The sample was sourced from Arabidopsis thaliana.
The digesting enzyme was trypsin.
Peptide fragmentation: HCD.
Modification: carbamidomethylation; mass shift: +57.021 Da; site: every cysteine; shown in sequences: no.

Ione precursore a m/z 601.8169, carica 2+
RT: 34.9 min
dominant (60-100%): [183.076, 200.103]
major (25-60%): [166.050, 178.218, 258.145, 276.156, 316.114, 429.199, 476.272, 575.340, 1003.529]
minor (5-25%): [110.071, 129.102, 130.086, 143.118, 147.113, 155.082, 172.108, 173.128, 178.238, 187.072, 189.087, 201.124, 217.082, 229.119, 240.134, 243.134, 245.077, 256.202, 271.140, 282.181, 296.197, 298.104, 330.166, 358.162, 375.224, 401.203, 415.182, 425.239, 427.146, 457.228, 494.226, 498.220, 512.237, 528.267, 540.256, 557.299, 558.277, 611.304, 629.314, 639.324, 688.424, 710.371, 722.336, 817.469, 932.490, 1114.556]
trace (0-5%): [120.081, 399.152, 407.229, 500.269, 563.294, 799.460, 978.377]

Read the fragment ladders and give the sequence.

Precursor: m/z 601.8169; charge: 2+; neutral mass: 1201.619 Da.

From the C-terminus, the y series, with water plus one proton (19.018) as its origin:
y1 147.113: +128.095 = K
y2 276.156: +129.043 = E
y3 375.224: +99.068 = V
y4 476.272: +101.048 = T
y5 575.340: +99.068 = V
y6 688.424: +113.084 = L/I
y7 817.469: +129.045 = E
y8 932.490: +115.021 = D
y9 1003.529: +71.039 = A
Remainder from the last y ion to MH+: 199.10 = possibly A + Q (order not shown)

Here is the b series, read from the N-terminus and starting from a proton (1.007):
b2 200.103: +199.096 = possibly A + Q (order not shown)
b3 271.140: +71.037 = A

Reading, N- to C-terminus: (199.096 Da)ADELVTVEK (unresolved stretches are given as masses). L = Leu or Ile.

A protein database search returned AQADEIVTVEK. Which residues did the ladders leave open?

- AQ: calculated 199.096, observed 199.096
The whole peptide comes to 1201.619 Da, against 1201.619 measured.

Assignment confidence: confident, 99%
What each peak is: 147.113 y1, 276.156 y2, 375.224 y3, 476.272 y4, 575.340 y5, 688.424 y6, 817.469 y7, 932.490 y8, 1003.529 y9, 200.103 b2, 271.140 b3, 129.102 y1-H2O, 130.086 y1-NH3, 258.145 y2-H2O, 799.460 y7-H2O, 1114.556 y10-NH3, 183.076 b2-NH3, 172.108 a2, 173.128 internal VT-CO, 187.072 internal AD, 201.124 internal VT, 217.082 internal DE-CO, 229.119 internal VE, 243.134 internal EI, 245.077 internal DE, 298.104 internal ADE-H2O, 316.114 internal ADE, 330.166 internal TVE, 358.162 internal DEI, 429.199 internal ADEI, 457.228 internal DEIV